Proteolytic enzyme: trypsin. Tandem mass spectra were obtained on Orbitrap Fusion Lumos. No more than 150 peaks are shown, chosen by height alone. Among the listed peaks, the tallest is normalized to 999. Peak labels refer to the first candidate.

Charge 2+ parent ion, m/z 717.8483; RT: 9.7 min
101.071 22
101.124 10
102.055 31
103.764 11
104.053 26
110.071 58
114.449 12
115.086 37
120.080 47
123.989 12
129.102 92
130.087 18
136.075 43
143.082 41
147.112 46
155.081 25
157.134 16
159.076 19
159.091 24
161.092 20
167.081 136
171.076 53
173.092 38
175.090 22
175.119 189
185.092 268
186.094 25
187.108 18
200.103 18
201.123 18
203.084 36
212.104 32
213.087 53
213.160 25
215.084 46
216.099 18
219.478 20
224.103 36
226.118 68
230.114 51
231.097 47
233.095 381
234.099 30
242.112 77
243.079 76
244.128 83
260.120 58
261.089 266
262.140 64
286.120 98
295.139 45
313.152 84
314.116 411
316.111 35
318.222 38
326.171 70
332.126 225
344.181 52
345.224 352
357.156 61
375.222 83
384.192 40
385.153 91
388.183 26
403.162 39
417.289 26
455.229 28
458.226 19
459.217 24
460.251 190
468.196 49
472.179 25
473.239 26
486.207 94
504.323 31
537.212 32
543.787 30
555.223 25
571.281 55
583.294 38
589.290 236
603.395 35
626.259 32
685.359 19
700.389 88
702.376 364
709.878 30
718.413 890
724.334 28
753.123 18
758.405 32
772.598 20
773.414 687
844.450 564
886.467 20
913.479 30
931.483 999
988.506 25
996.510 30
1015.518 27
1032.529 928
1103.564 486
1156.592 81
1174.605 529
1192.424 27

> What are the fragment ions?
102.055: a1
104.053: imm. M
115.086: internal AA-CO
143.082: internal AA
155.081: internal AT-H2O
159.076: internal SA
173.092: internal AT
175.090: internal MA-CO
175.119: y1
203.084: internal MA
212.104: internal SAA-H2O
226.118: internal AAT-H2O
230.114: internal SAA
233.095: a2
234.099: a2 13C
243.079: b2-H2O
244.128: internal AAT
261.089: b2
314.116: b3-H2O
316.111: internal EDA
332.126: b3
345.224: y3
385.153: b4-H2O
403.162: b4
460.251: y4
486.207: b5-H2O
571.281: y5-H2O
589.290: y5
702.376: y6
773.414: y7
844.450: y8
913.479: y9-H2O
931.483: y9
1032.529: y10
1103.564: y11
1156.592: y12-H2O
1174.605: y12

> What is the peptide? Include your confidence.
EMAATSAAIEDAVR [firm]

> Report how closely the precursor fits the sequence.
The error is 0.0 ppm relative to the theoretical m/z of 717.8483.